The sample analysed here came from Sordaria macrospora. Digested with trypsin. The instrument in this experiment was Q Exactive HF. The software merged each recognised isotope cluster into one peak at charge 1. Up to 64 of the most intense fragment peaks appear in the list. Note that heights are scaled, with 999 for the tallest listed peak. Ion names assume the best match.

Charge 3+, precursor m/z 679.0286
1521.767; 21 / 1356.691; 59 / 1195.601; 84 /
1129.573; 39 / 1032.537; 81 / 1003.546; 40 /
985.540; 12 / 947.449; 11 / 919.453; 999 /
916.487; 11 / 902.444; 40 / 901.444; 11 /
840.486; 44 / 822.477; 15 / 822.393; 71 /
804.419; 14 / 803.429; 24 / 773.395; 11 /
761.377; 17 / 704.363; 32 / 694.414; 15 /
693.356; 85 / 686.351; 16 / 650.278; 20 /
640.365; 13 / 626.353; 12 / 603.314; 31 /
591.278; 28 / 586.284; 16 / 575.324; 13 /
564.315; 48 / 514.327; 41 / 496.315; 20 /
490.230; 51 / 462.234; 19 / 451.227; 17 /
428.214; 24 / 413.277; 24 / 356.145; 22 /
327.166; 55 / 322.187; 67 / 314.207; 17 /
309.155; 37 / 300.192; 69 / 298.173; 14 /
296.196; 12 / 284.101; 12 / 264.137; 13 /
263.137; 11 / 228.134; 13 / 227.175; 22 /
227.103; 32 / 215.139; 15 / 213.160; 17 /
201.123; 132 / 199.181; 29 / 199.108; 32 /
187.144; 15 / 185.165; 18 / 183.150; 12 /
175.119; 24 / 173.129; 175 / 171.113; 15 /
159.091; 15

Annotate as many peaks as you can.
171.113	int. TP-28
173.129	a2
175.119	y1
185.165	int. VI-28
187.144	int. IT-28
199.108	int. TP
201.123	b2
213.160	int. VI
215.139	int. IT
227.103	int. PE
296.196	int. VIT-18
300.192	b3
309.155	int. PTQ-18
314.207	int. VIT
322.187	y2
327.166	int. PTQ
356.145	int. PEE
413.277	b4
428.214	int. TPTQ
451.227	y3
490.230	int. PTQY
496.315	b5-18
514.327	b5
564.315	y4
603.314	int. PTQYL
693.356	y5
694.414	b7-18
761.377	y12^2
822.393	y6
822.477	b8-18
840.486	b8
901.444	y7-18
919.453	y7
985.540	b9-18
1003.546	b9
1032.537	y8
1195.601	y9
1521.767	y12

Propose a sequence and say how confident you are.
#1 TVVITPTQYLPEELEFR	99%

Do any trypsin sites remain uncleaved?
None.

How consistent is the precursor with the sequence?
Theoretical m/z 679.0297; mass error -1.7 ppm.

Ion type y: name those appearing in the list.
y1, y2, y3, y4, y5, y6, y7, y8, y9 and y12.